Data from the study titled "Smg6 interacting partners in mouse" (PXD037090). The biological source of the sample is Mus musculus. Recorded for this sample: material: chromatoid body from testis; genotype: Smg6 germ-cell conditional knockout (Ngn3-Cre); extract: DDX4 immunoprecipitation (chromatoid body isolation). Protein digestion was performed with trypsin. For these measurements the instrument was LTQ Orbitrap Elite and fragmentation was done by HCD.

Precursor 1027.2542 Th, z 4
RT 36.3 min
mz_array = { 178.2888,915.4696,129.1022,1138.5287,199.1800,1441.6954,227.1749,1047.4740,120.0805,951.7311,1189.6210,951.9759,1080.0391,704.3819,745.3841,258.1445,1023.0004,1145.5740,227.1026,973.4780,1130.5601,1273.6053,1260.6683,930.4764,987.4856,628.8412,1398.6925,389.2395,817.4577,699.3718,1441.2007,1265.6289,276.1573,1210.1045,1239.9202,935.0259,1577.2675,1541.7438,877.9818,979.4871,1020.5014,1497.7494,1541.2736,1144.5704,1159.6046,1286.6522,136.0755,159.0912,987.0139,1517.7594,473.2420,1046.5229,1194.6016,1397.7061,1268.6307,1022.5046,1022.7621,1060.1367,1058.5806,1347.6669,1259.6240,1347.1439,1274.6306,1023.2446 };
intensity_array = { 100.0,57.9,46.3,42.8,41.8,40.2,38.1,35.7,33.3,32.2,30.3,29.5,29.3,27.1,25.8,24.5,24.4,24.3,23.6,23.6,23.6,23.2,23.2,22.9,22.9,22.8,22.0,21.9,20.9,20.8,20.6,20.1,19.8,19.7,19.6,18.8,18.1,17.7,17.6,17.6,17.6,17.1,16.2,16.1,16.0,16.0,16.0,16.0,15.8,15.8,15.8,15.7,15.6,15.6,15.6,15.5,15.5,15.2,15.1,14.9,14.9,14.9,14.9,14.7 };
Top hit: (+43.01)-MEPENKYLPELMAEKDSLDPSFTHAMQLLSVEIEK
Est. probability: 0.30
Other contenders: none of these (0.70)
Observed mass: 4104.988 Da
Annotation:
- y2, 276.1573
- y3, 389.2395
- y6, 704.3819
- y7, 817.4577
- y11, 1260.6683
- y12^2, 699.3718
- y16^2, 915.4696
- y20^2, 1130.5601
- y21^2, 1194.6016
- b32^3, 1239.9202
- y1-H2O, 129.1022
- y2-H2O, 258.1445
- y28-H2O^2, 1577.2675
- p-H2O^4, 1022.7621
- p-NH3^4, 1023.0004
- internal PENKYL, 745.3841
- immonium F, 120.0805
- immonium Y, 136.0755
- p-NH3^4+i, 1023.2446